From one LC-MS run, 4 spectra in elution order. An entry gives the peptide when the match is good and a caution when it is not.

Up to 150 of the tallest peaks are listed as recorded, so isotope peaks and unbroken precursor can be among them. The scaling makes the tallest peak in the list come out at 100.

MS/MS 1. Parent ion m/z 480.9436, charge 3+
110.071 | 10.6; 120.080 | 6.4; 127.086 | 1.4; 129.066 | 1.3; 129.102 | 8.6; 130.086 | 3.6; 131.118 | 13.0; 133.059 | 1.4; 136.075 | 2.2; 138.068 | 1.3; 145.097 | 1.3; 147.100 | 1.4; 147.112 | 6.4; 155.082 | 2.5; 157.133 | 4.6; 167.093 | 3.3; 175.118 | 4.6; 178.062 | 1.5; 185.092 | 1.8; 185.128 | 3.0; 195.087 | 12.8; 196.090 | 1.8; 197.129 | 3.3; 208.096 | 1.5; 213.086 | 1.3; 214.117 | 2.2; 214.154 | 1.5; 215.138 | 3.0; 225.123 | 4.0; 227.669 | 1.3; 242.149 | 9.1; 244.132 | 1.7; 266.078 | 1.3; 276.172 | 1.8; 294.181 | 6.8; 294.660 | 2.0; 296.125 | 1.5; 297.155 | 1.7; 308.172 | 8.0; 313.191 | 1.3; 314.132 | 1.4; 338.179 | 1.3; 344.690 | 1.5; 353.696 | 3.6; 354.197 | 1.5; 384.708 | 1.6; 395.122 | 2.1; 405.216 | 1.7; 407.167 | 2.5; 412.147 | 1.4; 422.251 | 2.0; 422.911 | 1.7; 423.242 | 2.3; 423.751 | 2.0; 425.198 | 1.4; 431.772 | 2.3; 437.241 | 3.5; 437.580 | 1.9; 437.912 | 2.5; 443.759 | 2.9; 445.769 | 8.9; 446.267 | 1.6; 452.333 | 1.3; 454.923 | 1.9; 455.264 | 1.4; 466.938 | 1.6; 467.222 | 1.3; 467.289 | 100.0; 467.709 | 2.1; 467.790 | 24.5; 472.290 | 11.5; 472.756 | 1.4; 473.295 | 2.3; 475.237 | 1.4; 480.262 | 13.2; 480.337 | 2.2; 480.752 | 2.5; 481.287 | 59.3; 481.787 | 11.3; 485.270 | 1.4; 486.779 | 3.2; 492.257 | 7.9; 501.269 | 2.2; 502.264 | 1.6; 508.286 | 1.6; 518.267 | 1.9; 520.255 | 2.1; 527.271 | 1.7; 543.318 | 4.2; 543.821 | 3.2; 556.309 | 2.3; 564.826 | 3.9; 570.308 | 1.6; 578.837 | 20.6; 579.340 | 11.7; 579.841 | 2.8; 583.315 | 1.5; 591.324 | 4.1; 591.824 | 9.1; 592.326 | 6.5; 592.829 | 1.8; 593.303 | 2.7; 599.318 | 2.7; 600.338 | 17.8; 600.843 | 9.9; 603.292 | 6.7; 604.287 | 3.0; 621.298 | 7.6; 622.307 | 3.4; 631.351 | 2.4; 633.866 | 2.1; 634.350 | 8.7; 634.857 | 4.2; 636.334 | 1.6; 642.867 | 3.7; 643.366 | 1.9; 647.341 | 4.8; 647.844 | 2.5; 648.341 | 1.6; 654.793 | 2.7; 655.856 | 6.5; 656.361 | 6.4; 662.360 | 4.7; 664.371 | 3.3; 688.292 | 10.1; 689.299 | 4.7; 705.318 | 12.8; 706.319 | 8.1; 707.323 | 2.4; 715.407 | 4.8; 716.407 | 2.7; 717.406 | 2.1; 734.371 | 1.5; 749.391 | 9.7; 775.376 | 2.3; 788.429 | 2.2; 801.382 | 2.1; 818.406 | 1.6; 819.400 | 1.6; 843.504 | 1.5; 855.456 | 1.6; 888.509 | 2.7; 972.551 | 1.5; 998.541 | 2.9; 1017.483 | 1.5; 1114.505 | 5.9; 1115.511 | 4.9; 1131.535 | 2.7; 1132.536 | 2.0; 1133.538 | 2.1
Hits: no peptide assigned

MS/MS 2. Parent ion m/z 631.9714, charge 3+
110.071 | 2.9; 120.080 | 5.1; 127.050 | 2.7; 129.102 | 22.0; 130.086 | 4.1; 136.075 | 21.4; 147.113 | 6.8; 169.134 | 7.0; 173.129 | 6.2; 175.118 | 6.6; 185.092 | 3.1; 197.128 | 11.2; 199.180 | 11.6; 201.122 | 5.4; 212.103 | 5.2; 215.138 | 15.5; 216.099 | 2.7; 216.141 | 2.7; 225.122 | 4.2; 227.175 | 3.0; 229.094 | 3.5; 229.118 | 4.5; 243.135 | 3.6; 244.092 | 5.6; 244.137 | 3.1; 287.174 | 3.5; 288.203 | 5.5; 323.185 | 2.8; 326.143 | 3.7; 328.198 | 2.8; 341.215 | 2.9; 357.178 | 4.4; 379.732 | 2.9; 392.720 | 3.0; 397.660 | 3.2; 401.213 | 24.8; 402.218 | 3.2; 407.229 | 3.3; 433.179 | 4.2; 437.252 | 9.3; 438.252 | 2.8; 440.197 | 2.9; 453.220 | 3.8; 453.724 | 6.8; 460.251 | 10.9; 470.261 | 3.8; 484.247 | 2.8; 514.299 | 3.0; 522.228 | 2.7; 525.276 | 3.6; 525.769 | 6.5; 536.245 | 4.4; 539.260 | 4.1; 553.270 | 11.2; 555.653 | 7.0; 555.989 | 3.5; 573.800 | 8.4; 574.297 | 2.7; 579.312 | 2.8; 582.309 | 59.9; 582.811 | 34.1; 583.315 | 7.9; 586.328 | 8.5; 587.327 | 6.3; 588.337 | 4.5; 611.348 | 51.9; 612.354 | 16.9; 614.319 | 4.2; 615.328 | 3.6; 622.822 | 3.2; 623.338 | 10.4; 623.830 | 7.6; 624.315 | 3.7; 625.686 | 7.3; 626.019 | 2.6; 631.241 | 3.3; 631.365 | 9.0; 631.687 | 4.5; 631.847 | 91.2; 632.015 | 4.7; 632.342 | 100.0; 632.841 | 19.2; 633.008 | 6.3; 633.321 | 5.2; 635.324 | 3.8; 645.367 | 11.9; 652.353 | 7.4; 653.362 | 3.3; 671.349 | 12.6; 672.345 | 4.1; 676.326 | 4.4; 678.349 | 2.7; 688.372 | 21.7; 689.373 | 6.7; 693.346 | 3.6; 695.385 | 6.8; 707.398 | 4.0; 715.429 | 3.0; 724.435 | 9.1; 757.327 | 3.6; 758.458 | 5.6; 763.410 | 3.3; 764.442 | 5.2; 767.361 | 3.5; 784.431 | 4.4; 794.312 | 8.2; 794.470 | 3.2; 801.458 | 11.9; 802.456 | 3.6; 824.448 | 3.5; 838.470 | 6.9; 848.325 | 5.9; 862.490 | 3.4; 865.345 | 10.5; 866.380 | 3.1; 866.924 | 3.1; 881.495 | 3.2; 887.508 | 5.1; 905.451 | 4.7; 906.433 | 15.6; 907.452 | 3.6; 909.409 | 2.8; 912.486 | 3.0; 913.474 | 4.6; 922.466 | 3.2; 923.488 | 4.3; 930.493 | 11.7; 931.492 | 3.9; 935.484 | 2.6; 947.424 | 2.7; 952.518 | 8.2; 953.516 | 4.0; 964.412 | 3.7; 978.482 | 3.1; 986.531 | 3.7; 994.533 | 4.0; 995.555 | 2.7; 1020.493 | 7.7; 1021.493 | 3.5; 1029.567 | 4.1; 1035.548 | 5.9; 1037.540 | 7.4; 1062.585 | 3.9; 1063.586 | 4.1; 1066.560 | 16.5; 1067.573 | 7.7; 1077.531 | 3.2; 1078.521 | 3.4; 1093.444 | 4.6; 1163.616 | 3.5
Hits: {"LENC(cam)NYAVELGK(carb)NQAK": "90%"}
Formula: C79H128N24O28S; Bond coverage: 9 of 15; From protein: Plastin-2 (LCP1, P13796); Residues whose order the peaks leave open: L1-E2, C4-Y6, G11-K12, N13-A15
What each peak is: {"147.113": "y1", "460.251": "y4", "688.372": "y6", "801.458": "y7", "930.493": "y8", "1029.567": "y9", "243.135": "b2", "357.178": "b3", "794.312": "b6", "865.345": "b7", "964.412": "b8", "1093.444": "b9", "129.102": "y1-H2O", "130.086": "y1-NH3", "201.122": "y2-NH3", "328.198": "y3-H2O", "614.319": "y5-NH3", "671.349": "y6-NH3", "784.431": "y7-NH3", "392.720": "y7-NH3²⁺", "912.486": "y8-H2O", "913.474": "y8-NH3", "623.338": "y11-H2O²⁺", "623.830": "y11-NH3²⁺", "225.122": "b2-H2O", "848.325": "b7-NH3", "215.138": "a2", "136.075": "Imm-Y", "216.141": "a2 isotope", "689.373": "y6 isotope", "802.456": "y7 isotope", "931.492": "y8 isotope"}

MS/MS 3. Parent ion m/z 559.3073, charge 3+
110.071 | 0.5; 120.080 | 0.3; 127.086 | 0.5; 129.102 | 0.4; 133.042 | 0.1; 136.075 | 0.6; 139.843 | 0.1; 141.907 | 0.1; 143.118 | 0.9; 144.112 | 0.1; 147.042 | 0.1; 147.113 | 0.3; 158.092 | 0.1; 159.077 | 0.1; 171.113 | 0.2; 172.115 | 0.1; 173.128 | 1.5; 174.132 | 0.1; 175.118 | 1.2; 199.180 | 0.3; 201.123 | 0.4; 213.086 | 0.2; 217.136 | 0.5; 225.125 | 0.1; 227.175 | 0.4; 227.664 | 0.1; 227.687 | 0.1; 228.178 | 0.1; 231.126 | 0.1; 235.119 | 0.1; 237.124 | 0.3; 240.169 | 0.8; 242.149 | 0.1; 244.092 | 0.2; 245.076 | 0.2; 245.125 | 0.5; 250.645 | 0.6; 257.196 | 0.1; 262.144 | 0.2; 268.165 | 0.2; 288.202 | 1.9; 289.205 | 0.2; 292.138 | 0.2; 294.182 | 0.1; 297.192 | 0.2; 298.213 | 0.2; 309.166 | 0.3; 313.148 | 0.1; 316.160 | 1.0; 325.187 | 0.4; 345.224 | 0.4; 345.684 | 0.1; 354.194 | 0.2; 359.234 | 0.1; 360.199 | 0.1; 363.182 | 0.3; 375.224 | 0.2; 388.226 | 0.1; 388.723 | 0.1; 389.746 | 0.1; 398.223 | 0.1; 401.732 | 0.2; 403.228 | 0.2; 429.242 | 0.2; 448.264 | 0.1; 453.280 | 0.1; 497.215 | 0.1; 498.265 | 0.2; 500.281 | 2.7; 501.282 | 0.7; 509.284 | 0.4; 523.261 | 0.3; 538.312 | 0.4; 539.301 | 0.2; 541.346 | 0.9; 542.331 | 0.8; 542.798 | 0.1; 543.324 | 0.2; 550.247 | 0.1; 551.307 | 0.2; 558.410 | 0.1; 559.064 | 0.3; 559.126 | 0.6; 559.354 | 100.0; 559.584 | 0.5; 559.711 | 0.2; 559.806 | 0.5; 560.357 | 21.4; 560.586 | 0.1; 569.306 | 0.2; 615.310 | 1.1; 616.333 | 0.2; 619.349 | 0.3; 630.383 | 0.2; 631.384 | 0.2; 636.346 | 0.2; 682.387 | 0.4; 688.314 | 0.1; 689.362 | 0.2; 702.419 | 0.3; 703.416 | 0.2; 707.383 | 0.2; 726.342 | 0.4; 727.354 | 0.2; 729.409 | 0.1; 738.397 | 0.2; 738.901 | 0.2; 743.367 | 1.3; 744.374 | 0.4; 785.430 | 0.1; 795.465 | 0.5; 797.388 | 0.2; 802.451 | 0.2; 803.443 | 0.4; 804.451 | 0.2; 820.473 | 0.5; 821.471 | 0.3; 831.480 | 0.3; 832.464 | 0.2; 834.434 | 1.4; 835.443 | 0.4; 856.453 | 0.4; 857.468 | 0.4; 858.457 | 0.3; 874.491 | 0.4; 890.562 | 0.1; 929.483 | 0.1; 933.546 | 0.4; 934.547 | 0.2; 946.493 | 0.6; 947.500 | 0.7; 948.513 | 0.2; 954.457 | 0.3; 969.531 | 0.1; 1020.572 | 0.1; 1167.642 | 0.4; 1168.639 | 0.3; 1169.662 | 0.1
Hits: {"TVK(carb)HPTLLQDPDLR": "90%"}
Formula: C73H122N22O23; Bond coverage: 10 of 13; From protein: Sorting nexin-2 (SNX2, O60749); Residues whose order the peaks leave open: T1-V2, K3-H4, P5-T6
What each peak is: {"175.118": "y1", "288.202": "y2", "403.228": "y3", "500.281": "y4", "250.645": "y4²⁺", "615.310": "y5", "743.367": "y6", "856.453": "y7", "969.531": "y8", "1167.642": "y10", "738.397": "y12²⁺", "201.123": "b2", "509.284": "b4", "707.383": "b6", "354.194": "b6²⁺", "820.473": "b7", "933.546": "b8", "158.092": "y1-NH3", "726.342": "y6-NH3", "363.182": "y6-H2O²⁺", "345.684": "b6-NH3²⁺", "802.451": "b7-H2O", "803.443": "b7-NH3", "401.732": "b7-H2O²⁺", "173.128": "a2", "199.180": "int. LL-CO", "213.086": "int. DP", "227.175": "int. LL", "235.119": "int. HP", "242.149": "int. LQ", "244.092": "int. QD", "309.166": "int. K(carb)H", "110.071": "Imm-H", "174.132": "a2 isotope", "228.178": "int. LL isotope", "289.205": "y2 isotope", "501.282": "y4 isotope", "738.901": "y12²⁺ isotope", "744.374": "y6 isotope", "804.451": "b7-NH3 isotope", "821.471": "b7 isotope", "934.547": "b8 isotope", "1168.639": "y10 isotope"}

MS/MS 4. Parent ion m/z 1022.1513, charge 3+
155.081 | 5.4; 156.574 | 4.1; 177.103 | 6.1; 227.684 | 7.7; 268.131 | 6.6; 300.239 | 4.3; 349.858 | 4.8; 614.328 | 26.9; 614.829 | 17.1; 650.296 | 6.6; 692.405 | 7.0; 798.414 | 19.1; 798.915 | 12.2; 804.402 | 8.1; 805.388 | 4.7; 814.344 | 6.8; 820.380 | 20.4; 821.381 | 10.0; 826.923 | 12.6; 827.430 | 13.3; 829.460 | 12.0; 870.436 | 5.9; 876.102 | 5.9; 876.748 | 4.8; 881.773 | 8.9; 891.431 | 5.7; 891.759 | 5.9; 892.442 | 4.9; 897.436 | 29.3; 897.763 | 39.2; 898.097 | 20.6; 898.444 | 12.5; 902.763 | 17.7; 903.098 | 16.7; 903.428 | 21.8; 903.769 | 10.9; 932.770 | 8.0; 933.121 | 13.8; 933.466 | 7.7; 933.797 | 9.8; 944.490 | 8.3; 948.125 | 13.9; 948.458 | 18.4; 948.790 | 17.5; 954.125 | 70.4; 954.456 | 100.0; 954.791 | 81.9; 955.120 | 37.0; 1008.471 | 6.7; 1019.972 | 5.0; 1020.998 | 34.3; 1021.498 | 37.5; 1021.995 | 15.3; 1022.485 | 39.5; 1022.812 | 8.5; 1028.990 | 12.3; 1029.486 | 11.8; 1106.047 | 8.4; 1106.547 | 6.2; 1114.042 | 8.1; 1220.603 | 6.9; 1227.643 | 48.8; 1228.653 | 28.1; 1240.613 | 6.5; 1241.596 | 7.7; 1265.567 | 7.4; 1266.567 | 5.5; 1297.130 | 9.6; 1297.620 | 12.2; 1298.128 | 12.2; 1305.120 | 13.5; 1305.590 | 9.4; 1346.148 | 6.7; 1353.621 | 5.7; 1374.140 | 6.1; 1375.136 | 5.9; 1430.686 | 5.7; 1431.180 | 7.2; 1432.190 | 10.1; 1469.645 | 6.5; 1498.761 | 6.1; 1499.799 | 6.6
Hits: {"GFPGPP(ox)GPDGLP(ox)GSM(ox)GPP(ox)GTPSVDHGFLVTR": "20%", "GFP(ox)GPPGPDGLP(ox)GSM(ox)GPP(ox)GTPSVDHGFLVTR": "10%"}
What each peak is, assuming the first: {"692.405": "y6", "829.460": "y7", "944.490": "y8", "1227.643": "y11", "614.328": "y11²⁺", "1498.761": "y14", "798.414": "y15²⁺", "826.923": "y16²⁺", "1028.990": "y20²⁺", "1114.042": "y22²⁺", "1305.120": "y26²⁺", "1353.621": "y27²⁺", "1430.686": "y29²⁺", "954.125": "y29³⁺", "1008.471": "b11", "1265.567": "b14", "1469.645": "b16", "891.431": "y17-H2O²⁺", "1019.972": "y20-H2O²⁺", "177.103": "a2", "268.131": "int. GPP(ox)", "614.829": "y11²⁺ isotope", "798.915": "y15²⁺ isotope", "827.430": "y16²⁺ isotope", "954.456": "y29³⁺ isotope", "954.791": "y29³⁺ 2nd isotope", "955.120": "y29³⁺ 3rd isotope", "1029.486": "y20²⁺ isotope", "1228.653": "y11 isotope", "1266.567": "b14 isotope", "1431.180": "y29²⁺ isotope"}

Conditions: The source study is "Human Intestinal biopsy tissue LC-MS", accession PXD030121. The analysed material came from Homo sapiens. Sample details: material: colon biopsy tissue; clinical group: severe ulcerative colitis; treatment: none (no infliximab history). For digestion, trypsin was used. Note that the data were acquired on Orbitrap Exploris 480 with HCD fragmentation.